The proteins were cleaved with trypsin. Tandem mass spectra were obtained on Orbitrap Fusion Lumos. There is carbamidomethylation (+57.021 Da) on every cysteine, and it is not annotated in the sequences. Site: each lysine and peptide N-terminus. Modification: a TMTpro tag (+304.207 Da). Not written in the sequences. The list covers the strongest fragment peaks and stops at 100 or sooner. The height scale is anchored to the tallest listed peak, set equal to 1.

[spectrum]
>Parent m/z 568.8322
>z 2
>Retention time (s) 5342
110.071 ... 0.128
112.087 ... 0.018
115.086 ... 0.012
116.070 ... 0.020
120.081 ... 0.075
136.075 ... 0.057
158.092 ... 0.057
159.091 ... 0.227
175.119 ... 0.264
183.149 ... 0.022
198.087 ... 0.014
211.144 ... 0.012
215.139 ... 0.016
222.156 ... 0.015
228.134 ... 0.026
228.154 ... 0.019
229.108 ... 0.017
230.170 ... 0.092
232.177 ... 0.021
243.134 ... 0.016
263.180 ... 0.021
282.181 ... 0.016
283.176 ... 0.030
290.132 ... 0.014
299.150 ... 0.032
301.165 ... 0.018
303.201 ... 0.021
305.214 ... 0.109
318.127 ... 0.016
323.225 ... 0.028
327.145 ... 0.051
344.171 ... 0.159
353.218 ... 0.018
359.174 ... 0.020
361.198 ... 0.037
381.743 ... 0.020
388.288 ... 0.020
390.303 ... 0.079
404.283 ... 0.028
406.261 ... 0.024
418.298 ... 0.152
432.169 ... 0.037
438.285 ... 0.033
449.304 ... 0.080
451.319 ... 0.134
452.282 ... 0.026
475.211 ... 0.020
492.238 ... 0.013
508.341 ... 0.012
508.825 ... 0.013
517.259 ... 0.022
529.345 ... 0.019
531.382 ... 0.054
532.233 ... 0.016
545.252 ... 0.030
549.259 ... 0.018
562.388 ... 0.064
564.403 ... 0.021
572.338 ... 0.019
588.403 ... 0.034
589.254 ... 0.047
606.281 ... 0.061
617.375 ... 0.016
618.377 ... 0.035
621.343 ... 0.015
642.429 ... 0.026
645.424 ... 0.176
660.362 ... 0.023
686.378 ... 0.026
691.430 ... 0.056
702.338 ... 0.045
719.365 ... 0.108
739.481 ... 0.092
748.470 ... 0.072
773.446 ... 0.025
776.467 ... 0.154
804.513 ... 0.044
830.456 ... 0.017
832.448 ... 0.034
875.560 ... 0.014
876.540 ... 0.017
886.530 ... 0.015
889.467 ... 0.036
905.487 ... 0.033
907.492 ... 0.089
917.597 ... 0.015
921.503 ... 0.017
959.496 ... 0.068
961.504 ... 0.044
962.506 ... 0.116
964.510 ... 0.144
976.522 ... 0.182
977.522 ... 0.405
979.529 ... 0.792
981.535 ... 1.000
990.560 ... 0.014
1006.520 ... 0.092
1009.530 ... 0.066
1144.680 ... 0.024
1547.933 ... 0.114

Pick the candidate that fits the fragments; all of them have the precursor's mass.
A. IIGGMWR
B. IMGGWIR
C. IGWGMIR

A, that is, IIGGMWR. The matched b and y ions number 11 for A, 3 for B and 3 for C.

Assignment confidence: very strong
Fragment assignments: R-NH3 immonium at 112.087 | y1-NH3 at 158.092 | W immonium at 159.091 | y1 at 175.119 | int(IGG) at 228.134 | tag ion at 305.214 | y2-NH3 at 344.171 | int(IGGM) at 359.174 | y2 at 361.198 | a1 at 390.303 | b1 at 418.298 | int(GGMW) at 432.169 | y3-NH3 at 475.211 | y3 at 492.238 | b2 at 531.382 | y4-NH3 at 532.233 | y4 at 549.259 | b3 at 588.403 | y5-NH3 at 589.254 | y5 at 606.281 | b4 at 645.424 | y6-NH3 at 702.338 | y6 at 719.365 | a5 at 748.470 | b5 at 776.467
Likely also present: VVDPDHPLAALVR, charge 3, m/z 569.33; its peaks: y5 at 529.345 | b3 at 618.377 | y6 at 642.429 | y7 at 739.481 | b5 at 830.456 | y8 at 876.540